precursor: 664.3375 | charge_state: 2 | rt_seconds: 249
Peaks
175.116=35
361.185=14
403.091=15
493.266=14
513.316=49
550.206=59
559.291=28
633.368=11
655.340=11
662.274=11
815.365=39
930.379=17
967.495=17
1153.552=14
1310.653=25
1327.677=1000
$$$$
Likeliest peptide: KLRDPQNDADR, 90%
Modified residues: none
Monoisotopic mass: 1326.6640 Da
Matched intensity: 88%
Backbone bonds with an ion: 4 of 10
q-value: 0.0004
Order not fixed by the main ion series: K1-R3, P5-D8, A9-D10
Peak annotations:
175.116: y1
361.185: y3
815.365: y7
930.379: y8
513.316: b4
967.495: b8
1153.552: b10
655.340: precursor-18^2
1327.677: precursor

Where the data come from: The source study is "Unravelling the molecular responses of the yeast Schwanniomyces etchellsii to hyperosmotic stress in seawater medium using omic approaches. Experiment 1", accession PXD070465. Experimental condition: organism: Schwanniomyces etchellsii; strain: CECT 11406; material: yeast cells. Proteolytic enzyme: trypsin. The instrument was TripleTOF 6600+.